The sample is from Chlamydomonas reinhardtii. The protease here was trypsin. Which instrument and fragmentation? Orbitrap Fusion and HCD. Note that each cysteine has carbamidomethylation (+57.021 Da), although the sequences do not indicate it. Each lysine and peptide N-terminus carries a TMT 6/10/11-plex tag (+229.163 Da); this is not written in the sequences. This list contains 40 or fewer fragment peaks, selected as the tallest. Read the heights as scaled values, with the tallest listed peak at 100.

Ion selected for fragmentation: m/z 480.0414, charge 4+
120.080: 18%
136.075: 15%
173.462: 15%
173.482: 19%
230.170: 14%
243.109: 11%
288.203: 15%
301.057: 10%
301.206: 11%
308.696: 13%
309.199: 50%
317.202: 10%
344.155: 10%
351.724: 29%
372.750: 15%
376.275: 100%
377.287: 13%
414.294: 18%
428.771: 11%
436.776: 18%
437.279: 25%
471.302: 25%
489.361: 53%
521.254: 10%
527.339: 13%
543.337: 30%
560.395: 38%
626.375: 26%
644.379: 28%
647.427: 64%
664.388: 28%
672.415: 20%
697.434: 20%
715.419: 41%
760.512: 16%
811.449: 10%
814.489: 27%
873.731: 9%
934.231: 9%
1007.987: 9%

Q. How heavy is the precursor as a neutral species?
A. Evaluating 4 × (m/z − 1.00728) gives 1916.136 Da.

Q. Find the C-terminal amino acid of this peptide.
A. The residue is lysine (K).

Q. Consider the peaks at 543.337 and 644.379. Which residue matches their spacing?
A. The spacing comes out at 101.042. That corresponds to threonine (T), residue mass 101.048.

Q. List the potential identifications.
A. ALETAVTNQLSAIK
Estimated confidence: 99%

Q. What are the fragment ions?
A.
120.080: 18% n/a
136.075: 15% n/a
173.462: 15% n/a
173.482: 19% n/a
230.170: 14% whole tag
243.109: 11% int NQ
288.203: 15% n/a
301.057: 10% n/a
301.206: 11% b1+
308.696: 13% n/a
309.199: 50% n/a
317.202: 10% n/a
344.155: 10% int TNQ
351.724: 29% n/a
372.750: 15% n/a
376.275: 100% y1+
377.287: 13% n/a
414.294: 18% b2+
428.771: 11% n/a
436.776: 18% n/a
437.279: 25% n/a
471.302: 25% n/a
489.361: 53% y2+
521.254: 10% n/a
527.339: 13% n/a
543.337: 30% b3+
560.395: 38% y3+
626.375: 26% b4-H2O+
644.379: 28% b4+
647.427: 64% y4+
664.388: 28% n/a
672.415: 20% n/a
697.434: 20% n/a
715.419: 41% b5+
760.512: 16% y5+
811.449: 10% n/a
814.489: 27% b6+
873.731: 9% n/a
934.231: 9% n/a
1007.987: 9% n/a